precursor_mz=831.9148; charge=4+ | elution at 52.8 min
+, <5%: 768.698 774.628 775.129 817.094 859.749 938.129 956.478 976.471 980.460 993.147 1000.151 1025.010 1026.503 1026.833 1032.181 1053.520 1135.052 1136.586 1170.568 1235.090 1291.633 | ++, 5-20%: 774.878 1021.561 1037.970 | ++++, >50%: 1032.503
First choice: TKPADMVIEAYGHGQRTFGEN(deam)YVQELLEK
Confidence: moderate
Lower-ranked matches: TKPADMVIEAYGHGQ(deam)RTFGENYVQELLEK, very weak
These differ only in where the modification sits.
Protein's organism: Homo sapiens
Fragment ions under the best match:
| m/z | ion |
|---|---|
| 1021.561 | y8 |
| 1136.586 | y9 |
| 956.478 | y16 2+ |
| 1025.010 | y17 2+ |
| 1053.520 | y18 2+ |
| 1135.052 | y19 2+ |
| 1170.568 | y20 2+ |
| 1235.090 | y21 2+ |
| 1291.633 | y22 2+ |
| 938.129 | y24 3+ |
| 976.471 | y25 3+ |
| 1000.151 | y26 3+ |
| 1032.503 | y27 3+ |
| 774.628 | y27 4+ |
| 768.698 | b21 3+ |
| 774.878 | y27 4+ 13C |
| 775.129 | y27 4+ 13C2 |

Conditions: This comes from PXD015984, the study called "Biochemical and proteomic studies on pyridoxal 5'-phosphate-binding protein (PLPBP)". Species: Homo sapiens. Conditions of this sample: treatment: DSSO cross-linking. The peptides result from digestion with trypsin. For these measurements the instrument was Orbitrap Fusion ETD and fragmentation was done by CID.